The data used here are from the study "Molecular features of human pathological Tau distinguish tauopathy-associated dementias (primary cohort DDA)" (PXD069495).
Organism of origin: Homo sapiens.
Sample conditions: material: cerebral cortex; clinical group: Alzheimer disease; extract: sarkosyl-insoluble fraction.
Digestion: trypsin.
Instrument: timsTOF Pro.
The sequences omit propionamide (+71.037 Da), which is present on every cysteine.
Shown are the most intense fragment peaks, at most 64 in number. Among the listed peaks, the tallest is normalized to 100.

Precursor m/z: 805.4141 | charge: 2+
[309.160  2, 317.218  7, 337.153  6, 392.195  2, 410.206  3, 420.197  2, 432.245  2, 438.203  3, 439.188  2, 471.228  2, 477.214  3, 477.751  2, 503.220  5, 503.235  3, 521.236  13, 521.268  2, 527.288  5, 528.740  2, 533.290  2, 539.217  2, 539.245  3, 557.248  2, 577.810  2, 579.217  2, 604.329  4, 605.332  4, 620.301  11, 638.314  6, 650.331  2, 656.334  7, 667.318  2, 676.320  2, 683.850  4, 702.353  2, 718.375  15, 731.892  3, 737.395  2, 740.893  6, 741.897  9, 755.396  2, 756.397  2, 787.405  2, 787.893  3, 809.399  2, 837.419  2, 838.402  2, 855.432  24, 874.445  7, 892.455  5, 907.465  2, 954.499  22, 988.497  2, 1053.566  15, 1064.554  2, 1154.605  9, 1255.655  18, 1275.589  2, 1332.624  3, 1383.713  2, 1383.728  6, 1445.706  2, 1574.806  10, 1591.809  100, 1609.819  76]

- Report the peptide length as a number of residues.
  Residues: 15.

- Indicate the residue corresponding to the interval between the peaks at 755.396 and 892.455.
  For a gap of 137.059, the match is histidine (H), with residue mass 137.059.

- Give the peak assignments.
  317.218 → y_3
432.245 → y_4
533.290 → y_5
604.329 → y_6
718.375 → y_7
855.432 → y_8
954.499 → y_9
477.751 → y_9^2+
1053.566 → y_10
527.288 → y_10^2+
1154.605 → y_11
577.810 → y_11^2+
1255.655 → y_12
1383.728 → y_13
740.893 → y_14^2+
557.248 → b_5
656.334 → b_6
755.396 → b_7
892.455 → b_8
837.419 → y_8-H2O
838.402 → y_8-NH3
683.850 → y_13-NH3^2+
731.892 → y_14-H2O^2+
337.153 → b_3-H2O
438.203 → b_4-H2O
439.188 → b_4-NH3
539.245 → b_5-H2O
638.314 → b_6-H2O
737.395 → b_7-H2O
874.445 → b_8-H2O
988.497 → b_9-H2O
1275.589 → b_12-H2O
1332.624 → b_13-H2O
667.318 → b_13-NH3^2+
1445.706 → b_14-H2O
1609.819 → prec

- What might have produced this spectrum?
  EPQTTVVHNATDGIK (confidence 0.99)